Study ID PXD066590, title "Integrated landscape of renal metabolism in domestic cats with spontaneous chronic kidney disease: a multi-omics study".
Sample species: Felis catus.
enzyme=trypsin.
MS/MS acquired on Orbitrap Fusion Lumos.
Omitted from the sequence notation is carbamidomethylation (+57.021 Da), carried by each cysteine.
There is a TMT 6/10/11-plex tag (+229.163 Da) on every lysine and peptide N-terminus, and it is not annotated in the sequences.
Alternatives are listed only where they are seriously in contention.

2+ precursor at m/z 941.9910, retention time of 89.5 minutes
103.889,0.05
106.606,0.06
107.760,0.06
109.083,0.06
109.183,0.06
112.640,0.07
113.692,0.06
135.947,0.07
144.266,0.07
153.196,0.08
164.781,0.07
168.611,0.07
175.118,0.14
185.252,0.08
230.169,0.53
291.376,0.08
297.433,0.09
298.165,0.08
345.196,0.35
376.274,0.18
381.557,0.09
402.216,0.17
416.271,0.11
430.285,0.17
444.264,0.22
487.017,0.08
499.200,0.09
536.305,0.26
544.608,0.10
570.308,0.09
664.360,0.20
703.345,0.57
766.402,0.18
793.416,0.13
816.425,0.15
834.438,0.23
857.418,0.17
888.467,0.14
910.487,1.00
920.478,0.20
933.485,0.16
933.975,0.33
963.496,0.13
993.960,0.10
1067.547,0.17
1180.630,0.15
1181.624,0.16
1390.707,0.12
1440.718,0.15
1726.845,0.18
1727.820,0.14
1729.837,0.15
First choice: DVSGDIFQQQCK
Estimated confidence: 99%
Elemental formula: C75[13C]8H133N19[15N]2O26S
Monoisotopic mass: 1881.9660 Da
Precursor mass error: +0.7 ppm
From protein: Glucose-6-phosphate 1-dehydrogenase (G6PD, A0ABI7VT67)
Species: Felis catus
Order taken from the database: S3-D5
Annotation:
103.889,0.05 <?>
106.606,0.06 <?>
107.760,0.06 <?>
109.083,0.06 <?>
109.183,0.06 <?>
112.640,0.07 <?>
113.692,0.06 <?>
135.947,0.07 <?>
144.266,0.07 <?>
153.196,0.08 <?>
164.781,0.07 <?>
168.611,0.07 <?>
175.118,0.14 <?>
185.252,0.08 <?>
230.169,0.53 <cleaved tag>
291.376,0.08 <?>
297.433,0.09 <?>
298.165,0.08 <?>
345.196,0.35 <b1>
376.274,0.18 <y1>
381.557,0.09 <?>
402.216,0.17 <?>
416.271,0.11 <a2>
430.285,0.17 <?>
444.264,0.22 <b2>
487.017,0.08 <?>
499.200,0.09 <?>
536.305,0.26 <y2>
544.608,0.10 <?>
570.308,0.09 <b4-H2O>
664.360,0.20 <y3>
703.345,0.57 <b5>
766.402,0.18 <?>
793.416,0.13 <?>
816.425,0.15 <b6>
834.438,0.23 <?>
857.418,0.17 <?>
888.467,0.14 <?>
910.487,1.00 <?>
920.478,0.20 <y5>
933.485,0.16 <?>
933.975,0.33 <?>
963.496,0.13 <b7>
993.960,0.10 <?>
1067.547,0.17 <y6>
1180.630,0.15 <y7>
1181.624,0.16 <y7 M+1>
1390.707,0.12 <?>
1440.718,0.15 <?>
1726.845,0.18 <?>
1727.820,0.14 <?>
1729.837,0.15 <?>